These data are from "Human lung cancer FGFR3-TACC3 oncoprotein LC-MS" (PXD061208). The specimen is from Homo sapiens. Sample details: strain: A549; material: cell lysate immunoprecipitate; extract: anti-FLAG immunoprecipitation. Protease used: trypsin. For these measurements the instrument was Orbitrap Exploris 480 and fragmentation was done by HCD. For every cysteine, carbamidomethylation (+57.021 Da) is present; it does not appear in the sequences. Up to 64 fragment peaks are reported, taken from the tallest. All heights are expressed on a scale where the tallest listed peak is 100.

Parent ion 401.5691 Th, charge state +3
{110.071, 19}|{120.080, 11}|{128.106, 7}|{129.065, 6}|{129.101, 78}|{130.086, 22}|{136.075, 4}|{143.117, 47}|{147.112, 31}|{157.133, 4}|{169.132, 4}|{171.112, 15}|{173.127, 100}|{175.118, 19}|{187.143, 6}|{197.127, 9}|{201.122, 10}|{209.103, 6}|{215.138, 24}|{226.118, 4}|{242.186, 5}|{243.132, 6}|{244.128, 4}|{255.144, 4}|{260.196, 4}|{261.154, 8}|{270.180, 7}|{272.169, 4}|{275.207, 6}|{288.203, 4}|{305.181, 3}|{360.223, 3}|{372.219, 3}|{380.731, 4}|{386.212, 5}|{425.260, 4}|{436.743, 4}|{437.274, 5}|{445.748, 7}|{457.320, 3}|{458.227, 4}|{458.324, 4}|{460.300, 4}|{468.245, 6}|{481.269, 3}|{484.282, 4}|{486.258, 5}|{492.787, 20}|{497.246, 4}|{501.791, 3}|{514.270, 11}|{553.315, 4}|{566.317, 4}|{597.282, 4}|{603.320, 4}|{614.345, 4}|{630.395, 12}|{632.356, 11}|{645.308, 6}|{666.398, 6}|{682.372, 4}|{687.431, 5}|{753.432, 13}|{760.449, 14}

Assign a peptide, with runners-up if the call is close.
- SIEIKDELKK (confident)

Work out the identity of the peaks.
129.101 y(1)-H2O | 130.086 y(1)-NH3 | 147.112 y(1) | 173.127 a(2) | 201.122 b(2) | 275.207 y(2) | 372.219 y(6)-NH3^2+ | 380.731 y(6)^2+ | 437.274 y(7)^2+ | 492.787 y(8)-H2O^2+ | 501.791 y(8)^2+ | 614.345 y(5)-H2O | 632.356 y(5) | 760.449 y(6)

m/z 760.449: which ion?
That peak, m/z 760.449, is y(6): the last 6 residues (KDELKK), charge 1+.

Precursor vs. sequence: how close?
Calculated m/z: 401.5712; error: -5.3 ppm.

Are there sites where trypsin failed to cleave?
Missed cleavage count: 2; located after K5 and K9.